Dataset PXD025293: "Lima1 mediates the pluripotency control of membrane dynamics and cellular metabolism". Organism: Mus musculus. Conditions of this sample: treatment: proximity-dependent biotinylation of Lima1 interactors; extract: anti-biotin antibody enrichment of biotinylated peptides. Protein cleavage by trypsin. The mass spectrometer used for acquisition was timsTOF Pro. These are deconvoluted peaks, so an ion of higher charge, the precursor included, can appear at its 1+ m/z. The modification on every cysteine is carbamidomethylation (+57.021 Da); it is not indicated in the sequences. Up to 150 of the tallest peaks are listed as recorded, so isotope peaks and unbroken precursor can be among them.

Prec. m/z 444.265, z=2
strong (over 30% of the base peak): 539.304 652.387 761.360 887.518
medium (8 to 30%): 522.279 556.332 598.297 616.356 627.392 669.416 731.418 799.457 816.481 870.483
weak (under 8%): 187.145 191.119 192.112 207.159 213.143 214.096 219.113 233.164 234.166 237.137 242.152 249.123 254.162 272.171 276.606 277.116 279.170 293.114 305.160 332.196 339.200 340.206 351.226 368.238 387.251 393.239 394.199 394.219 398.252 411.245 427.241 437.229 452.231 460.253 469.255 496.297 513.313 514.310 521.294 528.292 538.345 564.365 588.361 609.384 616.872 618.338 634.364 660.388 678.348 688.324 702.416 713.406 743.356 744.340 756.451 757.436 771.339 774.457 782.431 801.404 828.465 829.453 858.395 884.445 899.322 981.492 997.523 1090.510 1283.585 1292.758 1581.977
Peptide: AFLQRPR
How sure: 0.99
Modifications: none
Elemental formula: C40H66N14O9
Cleavages seen: 6 of 6
Protein's organism: Mus musculus
Precursor neutral mass: 886.515 Da
Residues the ladder does not order: none
Assignments: 191.119 = a2+, 219.113 = b2+, 254.162 = y2-H2O+, 272.171 = y2+, 332.196 = b3+, 398.252 = int(LQR), 411.245 = y3-NH3+, 460.253 = b4+, 539.304 = y4-NH3+, 556.332 = y4+, 588.361 = a5+, 616.356 = b5+, 652.387 = y5-NH3+, 669.416 = y5+, 713.406 = b6+, 799.457 = y6-NH3+, 816.481 = y6+, 887.518 = parent+